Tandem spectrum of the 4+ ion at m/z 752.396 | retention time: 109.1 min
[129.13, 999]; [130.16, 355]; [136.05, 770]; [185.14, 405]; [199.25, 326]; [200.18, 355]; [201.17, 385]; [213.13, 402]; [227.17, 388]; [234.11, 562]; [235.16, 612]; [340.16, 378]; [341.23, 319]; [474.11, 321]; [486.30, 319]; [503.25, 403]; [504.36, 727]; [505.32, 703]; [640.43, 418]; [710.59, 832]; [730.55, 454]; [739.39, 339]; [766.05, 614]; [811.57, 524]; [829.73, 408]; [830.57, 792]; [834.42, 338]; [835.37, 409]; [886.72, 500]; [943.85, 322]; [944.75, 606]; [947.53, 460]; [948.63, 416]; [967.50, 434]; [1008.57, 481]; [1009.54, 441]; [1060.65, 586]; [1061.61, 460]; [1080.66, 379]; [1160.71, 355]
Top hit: DFKLPEYDLNIEEQLVLIEKDIDSK
Estimated probability: 0.90
Other contenders: nothing close
Molecular formula: C136H216N30O46
Calculated monoisotopic mass: 3005.5485 Da
Matched intensity: 43%
Backbone bonds with an ion: 9 of 24
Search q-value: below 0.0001
Source protein: Erbin (Erbin, Q80TH2)
Residues: 724-748
Measured neutral mass: 3005.555 Da
Fragment assignments: {"y1-H2O": 129.13, "immonium Y": 136.05, "y2": 234.11, "a2": 235.16, "b4-H2O": 486.30, "b4": 504.36, "b6 or b12-H2O++": 730.55, "b12++": 739.39, "y7": 834.42, "y21+++": 835.37, "y15++": 886.72, "y16++": 943.85, "y8": 947.53, "b8": 1008.57, "y9": 1060.65, "y9 isotope": 1061.61}

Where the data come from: Derived from Mus musculus. Conditions of this sample: strain: Swiss; material: brain synaptic membrane fraction; time: postnatal day 15; extract: immunoprecipitation, on-bead tryptic digest. Proteins were proteolysed with trypsin. Peptides were fragmented with HCD and the spectra were recorded on Orbitrap Fusion Lumos. Fragment masses are of low resolution, good to about 0.5 m/z.